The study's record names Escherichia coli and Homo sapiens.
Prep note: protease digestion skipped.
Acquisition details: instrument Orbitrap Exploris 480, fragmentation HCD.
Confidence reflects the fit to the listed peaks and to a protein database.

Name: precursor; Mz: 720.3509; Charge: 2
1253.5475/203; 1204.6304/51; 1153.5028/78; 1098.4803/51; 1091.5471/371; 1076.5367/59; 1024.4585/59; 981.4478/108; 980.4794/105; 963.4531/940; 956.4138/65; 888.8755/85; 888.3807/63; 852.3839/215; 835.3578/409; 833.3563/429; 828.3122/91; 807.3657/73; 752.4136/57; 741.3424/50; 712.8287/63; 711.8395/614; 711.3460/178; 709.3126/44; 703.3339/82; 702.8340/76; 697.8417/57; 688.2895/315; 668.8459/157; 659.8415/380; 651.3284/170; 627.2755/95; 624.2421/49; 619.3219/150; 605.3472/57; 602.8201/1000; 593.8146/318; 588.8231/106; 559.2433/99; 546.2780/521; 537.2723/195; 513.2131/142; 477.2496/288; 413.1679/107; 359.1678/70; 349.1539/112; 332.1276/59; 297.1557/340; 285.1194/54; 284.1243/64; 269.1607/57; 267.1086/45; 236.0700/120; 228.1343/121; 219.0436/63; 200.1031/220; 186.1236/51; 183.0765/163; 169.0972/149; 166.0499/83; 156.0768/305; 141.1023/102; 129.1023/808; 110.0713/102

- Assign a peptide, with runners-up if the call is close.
  SDRAEEFKKLNC
Estimated probability: 99%

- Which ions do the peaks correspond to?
  602.8201 b10++, 963.4531 b8, 711.8395 parent-NH3++, 546.2780 b9++, 835.3578 b7, 659.8415 b11++, 1091.5471 b9, 593.8146 b10-H2O++, 688.2895 b6, 477.2496 y4, 537.2723 b9-H2O++, 711.3460 parent-H2O++, 651.3284 b11-NH3++, 619.3219 y10++, 228.1343 internal-LN, 236.0700 y2, 349.1539 y3, 559.2433 b5, 807.3657 a7, 359.1678 b3, 219.0436 y2-NH3, 332.1276 y3-NH3, 605.3472 y5, 752.4136 y6, 1204.6304 b10

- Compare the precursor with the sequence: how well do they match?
  Using the theoretical m/z of 720.3510, one obtains an error of -0.2 ppm.